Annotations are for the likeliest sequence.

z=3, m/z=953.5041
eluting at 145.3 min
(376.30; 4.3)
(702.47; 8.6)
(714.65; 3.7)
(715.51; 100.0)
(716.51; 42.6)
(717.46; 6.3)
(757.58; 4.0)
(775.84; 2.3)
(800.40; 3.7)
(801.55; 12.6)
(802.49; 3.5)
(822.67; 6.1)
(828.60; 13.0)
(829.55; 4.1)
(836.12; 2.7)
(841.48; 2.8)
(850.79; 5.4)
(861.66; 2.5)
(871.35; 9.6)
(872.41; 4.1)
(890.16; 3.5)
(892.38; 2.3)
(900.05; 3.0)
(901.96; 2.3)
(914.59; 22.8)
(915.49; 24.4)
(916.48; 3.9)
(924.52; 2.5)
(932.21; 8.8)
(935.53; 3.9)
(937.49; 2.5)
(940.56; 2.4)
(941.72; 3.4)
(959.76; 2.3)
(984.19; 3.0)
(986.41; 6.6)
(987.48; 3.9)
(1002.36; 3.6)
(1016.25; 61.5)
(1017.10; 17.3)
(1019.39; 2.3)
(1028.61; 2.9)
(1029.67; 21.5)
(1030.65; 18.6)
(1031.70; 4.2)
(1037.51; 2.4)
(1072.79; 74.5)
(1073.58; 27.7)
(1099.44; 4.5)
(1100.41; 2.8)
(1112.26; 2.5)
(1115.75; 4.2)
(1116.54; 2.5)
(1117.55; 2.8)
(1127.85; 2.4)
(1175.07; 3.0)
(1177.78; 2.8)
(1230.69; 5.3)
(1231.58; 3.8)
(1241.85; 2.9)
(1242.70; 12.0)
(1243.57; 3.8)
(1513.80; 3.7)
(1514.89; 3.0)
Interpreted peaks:
| m/z | ion |
|---|---|
| 715.51 | y4+ |
| 1072.79 | b18++ |
| 1016.25 | b17++ |
| 716.51 | y4+ iso1 |
| 914.59 | b8+ |
| 1029.67 | b9+ |
| 1030.65 | y7+ |
| 828.60 | y5+ |
| 801.55 | b7+ |
| 702.47 | b6+ |
| 376.30 | y1+ |
| 1031.70 | y7+ iso1 |
| 829.55 | y5+ iso1 |
| 757.58 | b13++ |
| 1513.80 | b13+ |
| 1514.89 | b13+ iso1 |
| 841.48 | b14-H2O++ |
| 959.76 | y6+ |
What it could be:
1. [TMT6plex]-TAAASAVLDPEEEWEAMLPELK[TMT6plex] (confident)
PTMs: a TMT 6/10/11-plex tag on the N-terminus and a TMT 6/10/11-plex tag on K22; Calculated monoisotopic mass: 2857.4825 Da; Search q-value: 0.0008

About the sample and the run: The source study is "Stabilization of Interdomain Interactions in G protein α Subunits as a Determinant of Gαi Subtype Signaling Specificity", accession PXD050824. The sample derives from Homo sapiens. Peptides were produced with trypsin as the protease. Recorded with CID fragmentation (instrument: Orbitrap Fusion). Fragment m/z values are accurate only to about 0.5.